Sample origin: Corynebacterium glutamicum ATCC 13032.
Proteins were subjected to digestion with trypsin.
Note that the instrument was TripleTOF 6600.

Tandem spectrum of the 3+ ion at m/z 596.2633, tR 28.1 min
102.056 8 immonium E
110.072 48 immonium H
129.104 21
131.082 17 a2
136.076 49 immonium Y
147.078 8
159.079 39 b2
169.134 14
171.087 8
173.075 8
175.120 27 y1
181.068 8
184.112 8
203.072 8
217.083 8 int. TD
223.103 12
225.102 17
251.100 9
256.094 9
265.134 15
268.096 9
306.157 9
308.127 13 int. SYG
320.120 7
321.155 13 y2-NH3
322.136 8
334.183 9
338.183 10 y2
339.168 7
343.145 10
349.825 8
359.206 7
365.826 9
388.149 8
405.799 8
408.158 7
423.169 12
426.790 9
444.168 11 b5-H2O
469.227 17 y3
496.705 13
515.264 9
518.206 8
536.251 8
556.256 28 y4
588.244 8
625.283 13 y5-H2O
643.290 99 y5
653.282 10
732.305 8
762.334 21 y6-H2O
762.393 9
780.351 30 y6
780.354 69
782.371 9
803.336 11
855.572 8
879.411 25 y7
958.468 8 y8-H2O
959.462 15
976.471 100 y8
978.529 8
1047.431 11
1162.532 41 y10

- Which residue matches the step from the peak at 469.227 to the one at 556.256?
  Gap of 87.029 observed, consistent with residue mass 87.032 for serine (S).

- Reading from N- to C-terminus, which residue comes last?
  Arginine, symbol R.

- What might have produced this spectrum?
  TGTDSYGEPVHSSMYR [confident, 99%]

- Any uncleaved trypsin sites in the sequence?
  The peptide contains none.

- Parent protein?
  Trimethylamine monooxygenase (Cgl1141, Q8NRB1), residues 54 to 69.

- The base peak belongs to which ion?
  m/z 976.471: y8, the last 8 residues (PVHSSMYR), charge 1+.

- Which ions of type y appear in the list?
  y1, y2, y3, y4, y5, y6, y7, y8 and y10.